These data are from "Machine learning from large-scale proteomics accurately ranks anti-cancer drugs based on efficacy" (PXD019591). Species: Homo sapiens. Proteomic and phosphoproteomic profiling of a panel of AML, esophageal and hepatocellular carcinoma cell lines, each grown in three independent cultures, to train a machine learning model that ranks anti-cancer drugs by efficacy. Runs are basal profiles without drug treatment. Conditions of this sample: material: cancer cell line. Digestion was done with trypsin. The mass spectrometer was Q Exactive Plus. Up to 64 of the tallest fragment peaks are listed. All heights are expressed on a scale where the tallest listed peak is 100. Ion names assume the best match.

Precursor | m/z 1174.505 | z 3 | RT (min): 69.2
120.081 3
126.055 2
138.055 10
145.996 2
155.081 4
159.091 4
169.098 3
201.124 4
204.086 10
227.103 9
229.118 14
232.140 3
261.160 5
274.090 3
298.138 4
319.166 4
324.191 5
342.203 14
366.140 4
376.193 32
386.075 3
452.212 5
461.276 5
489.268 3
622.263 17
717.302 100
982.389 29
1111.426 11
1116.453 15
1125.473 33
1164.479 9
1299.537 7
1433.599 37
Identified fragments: 232.140 y2+ +GR | 376.193 y4+ +GS | 622.263 y6+ +MD | 982.389 y10+ | 1111.426 y11+ +E | 1433.599 y15+ | 717.302 y15++ | 229.118 b2+ +EV | 342.203 b3+ +I | 489.268 b4+ +F | 324.191 b3-H2O+ | 201.124 a2+ | 461.276 a4+ | 155.081 internal GP | 169.098 internal PA | 227.103 internal PE | 261.160 internal IF | 298.138 internal PEA | 452.212 internal PGPAE | 120.081 imm. F | 159.091 imm. W
Possible sequences:
#1 EVIFLGPAPAC(+57.02)PEAWGS(+79.97)PEPGPAESSADMDGSGR: 0.90
Mods: carbamidomethylation on C11 and phosphorylation on S17; Matched intensity: 75%; Protein's organism: Homo sapiens